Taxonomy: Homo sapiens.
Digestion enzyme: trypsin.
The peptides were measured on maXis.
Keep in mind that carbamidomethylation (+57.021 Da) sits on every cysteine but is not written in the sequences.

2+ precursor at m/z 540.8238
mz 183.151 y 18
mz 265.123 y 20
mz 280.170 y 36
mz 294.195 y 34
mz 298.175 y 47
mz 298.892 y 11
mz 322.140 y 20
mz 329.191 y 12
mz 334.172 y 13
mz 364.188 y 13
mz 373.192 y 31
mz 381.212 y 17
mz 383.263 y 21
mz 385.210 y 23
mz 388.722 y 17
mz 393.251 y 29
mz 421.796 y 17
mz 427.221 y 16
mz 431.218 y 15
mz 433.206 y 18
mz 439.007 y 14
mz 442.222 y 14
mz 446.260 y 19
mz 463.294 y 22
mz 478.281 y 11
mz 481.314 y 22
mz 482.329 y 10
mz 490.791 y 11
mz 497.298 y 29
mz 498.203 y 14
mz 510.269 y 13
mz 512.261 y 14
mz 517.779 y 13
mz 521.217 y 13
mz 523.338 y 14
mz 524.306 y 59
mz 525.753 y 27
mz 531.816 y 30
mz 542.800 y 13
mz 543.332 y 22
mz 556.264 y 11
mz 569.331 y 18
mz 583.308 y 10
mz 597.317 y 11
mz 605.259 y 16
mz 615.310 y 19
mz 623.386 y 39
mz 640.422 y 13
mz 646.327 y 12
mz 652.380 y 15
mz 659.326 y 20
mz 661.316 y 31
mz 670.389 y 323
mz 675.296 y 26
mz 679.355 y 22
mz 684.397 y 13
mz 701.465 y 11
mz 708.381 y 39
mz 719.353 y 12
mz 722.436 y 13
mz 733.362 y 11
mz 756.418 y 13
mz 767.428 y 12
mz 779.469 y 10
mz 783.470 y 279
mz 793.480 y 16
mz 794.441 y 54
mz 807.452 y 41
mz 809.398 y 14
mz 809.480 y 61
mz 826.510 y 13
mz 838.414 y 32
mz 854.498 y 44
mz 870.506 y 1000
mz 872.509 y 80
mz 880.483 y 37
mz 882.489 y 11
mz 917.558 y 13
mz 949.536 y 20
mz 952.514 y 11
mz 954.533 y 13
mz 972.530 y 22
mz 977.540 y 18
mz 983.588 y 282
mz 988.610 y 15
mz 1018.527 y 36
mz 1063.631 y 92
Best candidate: PLSIEPIGVR
Estimated probability: 0.99
Chemical formula: C49H85N13O14; Mass error: -0.8 ppm; Matched intensity: 57%; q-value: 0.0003; Protein: Ceruloplasmin (CP, P00450); Location: 472-481; Peptide ends: one end was not made by the enzyme
Peak assignments: 670.389: y6, 783.470: y7, 870.506: y8, 983.588: y9, 298.175: b3, 807.452: b8, 652.380: y6-H2O, 280.170: b3-H2O, 393.251: b4-H2O, 183.151: a2, 779.469: a8, 531.816: precursor-H2O^2, 427.221: SIEP internal